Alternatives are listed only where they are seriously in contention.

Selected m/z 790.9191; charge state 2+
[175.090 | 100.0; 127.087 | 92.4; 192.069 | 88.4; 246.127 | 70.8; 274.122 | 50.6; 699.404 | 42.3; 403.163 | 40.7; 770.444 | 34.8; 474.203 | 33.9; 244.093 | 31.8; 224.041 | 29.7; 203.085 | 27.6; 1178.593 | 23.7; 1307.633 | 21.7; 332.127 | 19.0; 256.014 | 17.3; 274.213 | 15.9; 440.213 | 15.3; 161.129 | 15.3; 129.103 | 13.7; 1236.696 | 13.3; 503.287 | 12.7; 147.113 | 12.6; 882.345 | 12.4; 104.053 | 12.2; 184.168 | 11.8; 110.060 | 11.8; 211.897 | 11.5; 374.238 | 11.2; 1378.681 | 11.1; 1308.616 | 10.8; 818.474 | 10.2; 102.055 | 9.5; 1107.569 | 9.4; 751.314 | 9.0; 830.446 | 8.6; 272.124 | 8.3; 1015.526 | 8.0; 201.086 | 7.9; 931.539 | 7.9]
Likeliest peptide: no peptide assigned
Observed mass: 1579.824 Da

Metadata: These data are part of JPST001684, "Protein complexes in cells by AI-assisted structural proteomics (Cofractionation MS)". Material from Bacillus subtilis subsp. subtilis str. 168 was analysed. Conditions of this sample: strain: 168. The protease here was trypsin. The experiment used Q Exactive as its mass spectrometer.